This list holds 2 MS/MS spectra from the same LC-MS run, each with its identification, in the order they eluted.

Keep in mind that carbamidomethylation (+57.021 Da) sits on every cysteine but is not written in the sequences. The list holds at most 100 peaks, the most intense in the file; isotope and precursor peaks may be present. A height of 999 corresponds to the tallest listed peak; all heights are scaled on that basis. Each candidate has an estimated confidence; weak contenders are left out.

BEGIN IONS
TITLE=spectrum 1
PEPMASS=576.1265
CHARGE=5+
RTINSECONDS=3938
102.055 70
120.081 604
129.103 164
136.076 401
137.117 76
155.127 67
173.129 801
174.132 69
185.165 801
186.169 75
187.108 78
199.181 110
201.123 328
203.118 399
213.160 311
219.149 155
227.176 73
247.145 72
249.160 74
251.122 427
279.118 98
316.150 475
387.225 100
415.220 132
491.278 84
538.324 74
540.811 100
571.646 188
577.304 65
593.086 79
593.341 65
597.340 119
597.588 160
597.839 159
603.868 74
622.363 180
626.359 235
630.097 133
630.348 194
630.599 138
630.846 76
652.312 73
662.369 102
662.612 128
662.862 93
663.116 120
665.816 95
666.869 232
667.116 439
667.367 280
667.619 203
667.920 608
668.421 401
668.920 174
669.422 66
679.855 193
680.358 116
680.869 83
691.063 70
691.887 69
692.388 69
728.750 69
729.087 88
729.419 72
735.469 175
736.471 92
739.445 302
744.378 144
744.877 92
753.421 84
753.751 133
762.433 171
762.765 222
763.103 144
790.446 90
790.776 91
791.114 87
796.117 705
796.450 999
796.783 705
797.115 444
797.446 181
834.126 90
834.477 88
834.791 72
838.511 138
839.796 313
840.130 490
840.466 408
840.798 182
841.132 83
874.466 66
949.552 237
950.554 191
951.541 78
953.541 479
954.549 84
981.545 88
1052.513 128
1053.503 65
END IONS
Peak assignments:
667.920	y12²⁺
728.750	y19³⁺
762.433	y20³⁺
796.117	y21³⁺
839.796	y22³⁺
213.160	b2
834.791	b22³⁺
129.103	y1-H2O
185.165	a2
120.081	Imm-F
186.169	a2 13C
668.421	y12²⁺ 13C
668.920	y12²⁺ 13C2
669.422	y12²⁺ 13C3
729.087	y19³⁺ 13C
729.419	y19³⁺ 13C2
762.765	y20³⁺ 13C
763.103	y20³⁺ 13C2
796.450	y21³⁺ 13C
796.783	y21³⁺ 13C2
797.115	y21³⁺ 13C3
840.130	y22³⁺ 13C
840.466	y22³⁺ 13C2
840.798	y22³⁺ 13C3
Possible peptides:
1. IVFMTTNHVDRLDPALIRPGRVDLK - 90%
Theoretical neutral mass: 2875.5855 Da
Mass error: +3.7 ppm
Explained intensity: 41%

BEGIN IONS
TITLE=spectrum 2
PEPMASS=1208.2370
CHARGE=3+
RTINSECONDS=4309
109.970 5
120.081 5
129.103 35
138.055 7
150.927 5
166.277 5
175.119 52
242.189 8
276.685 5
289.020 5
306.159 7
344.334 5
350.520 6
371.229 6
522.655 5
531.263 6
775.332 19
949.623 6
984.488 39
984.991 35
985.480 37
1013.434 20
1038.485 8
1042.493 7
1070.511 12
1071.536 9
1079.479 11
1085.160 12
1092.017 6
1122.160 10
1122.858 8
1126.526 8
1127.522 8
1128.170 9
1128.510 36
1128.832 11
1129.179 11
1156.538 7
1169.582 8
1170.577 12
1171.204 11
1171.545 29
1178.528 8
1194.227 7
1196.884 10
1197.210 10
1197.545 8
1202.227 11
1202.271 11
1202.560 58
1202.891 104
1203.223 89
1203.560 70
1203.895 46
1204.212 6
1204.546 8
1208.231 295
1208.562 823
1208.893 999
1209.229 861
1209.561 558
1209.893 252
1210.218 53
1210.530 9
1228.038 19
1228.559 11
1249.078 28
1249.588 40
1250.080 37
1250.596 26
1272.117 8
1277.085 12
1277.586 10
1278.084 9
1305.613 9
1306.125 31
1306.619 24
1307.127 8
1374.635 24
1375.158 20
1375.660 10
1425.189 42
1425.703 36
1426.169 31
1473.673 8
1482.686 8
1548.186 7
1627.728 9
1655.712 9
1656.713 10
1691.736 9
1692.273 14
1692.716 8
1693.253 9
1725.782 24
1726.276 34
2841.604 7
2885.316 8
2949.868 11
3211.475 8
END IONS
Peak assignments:
175.119	y1
1070.511	y8
1169.582	y9
984.488	y15²⁺
1249.078	y20²⁺
1305.613	y21²⁺
242.189	b2
371.229	b3
531.263	b4
775.332	b6
1013.434	b8
1126.526	b9
1655.712	b14
1277.085	b21²⁺
1473.673	y24-NH3²⁺
1627.728	a14
1202.227	precursor-H2O³⁺
1202.560	precursor-NH3³⁺
1208.231	precursor³⁺
120.081	Imm-F
984.991	y15²⁺ 13C
1127.522	b9 13C
1202.891	precursor-NH3³⁺ 13C
1203.223	precursor-NH3³⁺ 13C2
1203.560	precursor-NH3³⁺ 13C3
1208.562	precursor³⁺ 13C
1208.893	precursor³⁺ 13C2
1209.229	precursor³⁺ 13C3
1249.588	y20²⁺ 13C
1250.080	y20²⁺ 13C2
1277.586	b21²⁺ 13C
1278.084	b21²⁺ 13C2
1656.713	b14 13C
Possible peptides:
1. LKECEDTHLGEEVDRNWNEVVTQQYLFDR - 90%
Theoretical neutral mass: 3621.6794 Da
Mass error: +2.7 ppm
Explained intensity: 68%

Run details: The analysed material came from Homo sapiens. Sample details: extract: whole proteome; method: triplex SILAC (light/medium/heavy), basic reversed-phase fractionation, Q Exactive; silac mix: light DMSO, medium lenalidomide 1 uM, heavy lenalidomide 10 uM; fraction: 05. Protein digestion was performed with trypsin. Peptides were fragmented with HCD.